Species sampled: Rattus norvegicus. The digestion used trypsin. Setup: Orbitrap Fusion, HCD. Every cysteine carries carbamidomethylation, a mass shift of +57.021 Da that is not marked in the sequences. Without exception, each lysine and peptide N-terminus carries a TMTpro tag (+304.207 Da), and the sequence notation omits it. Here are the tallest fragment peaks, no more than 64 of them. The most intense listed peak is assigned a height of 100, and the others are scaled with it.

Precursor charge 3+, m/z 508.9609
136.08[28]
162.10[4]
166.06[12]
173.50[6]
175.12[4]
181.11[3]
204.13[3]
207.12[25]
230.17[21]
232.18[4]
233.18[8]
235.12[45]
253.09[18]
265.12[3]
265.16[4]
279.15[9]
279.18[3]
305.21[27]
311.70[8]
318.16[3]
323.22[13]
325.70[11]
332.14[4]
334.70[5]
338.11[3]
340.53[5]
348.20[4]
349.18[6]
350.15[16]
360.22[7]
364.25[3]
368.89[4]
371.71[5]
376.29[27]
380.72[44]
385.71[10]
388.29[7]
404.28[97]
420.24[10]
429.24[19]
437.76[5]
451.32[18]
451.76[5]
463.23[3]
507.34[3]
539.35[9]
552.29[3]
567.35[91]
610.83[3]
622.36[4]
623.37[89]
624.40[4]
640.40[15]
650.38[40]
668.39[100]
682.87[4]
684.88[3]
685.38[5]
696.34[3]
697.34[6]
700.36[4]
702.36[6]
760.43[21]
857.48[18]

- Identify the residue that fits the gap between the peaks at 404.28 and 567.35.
  The interval measures 163.07 and matches tyrosine (Y), residue mass 163.06.

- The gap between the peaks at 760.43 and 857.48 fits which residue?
  The gap comes to 97.05. The residue that fits is proline (P), residue mass 97.05.

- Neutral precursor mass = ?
  The m/z less the proton mass (1.00728), all multiplied by 3, is 1523.861 Da.

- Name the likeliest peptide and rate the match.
  VYTPHDGK
Match probability: 0.99

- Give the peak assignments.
  b3	668.39
b1	404.28
b2	567.35
y3	623.37
internal PH	235.12
y4^2	380.72
b3-18	650.38
immonium Y	136.08
a1	376.29
intact tag	305.21
internal PH-28	207.12
y4	760.43
y5^2	429.24
internal HD	253.09
y5	857.48
y1	451.32
internal PHD	350.15
a3	640.40
y5-18^2	420.24
a2	539.35
b5^2	451.76
y4-18^2	371.71
internal YT	265.12
y7-18^2	552.29

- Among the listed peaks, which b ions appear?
  b1, b2, b3 and b5.

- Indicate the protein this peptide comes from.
  Spectrin beta chain (LOC314251, A6HCB4), residues 380 to 387; number of other genes with the same peptide: 1.

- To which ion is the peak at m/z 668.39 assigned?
  The ion b3 accounts for m/z 668.39: the first 3 residues (VYT), charge 1+.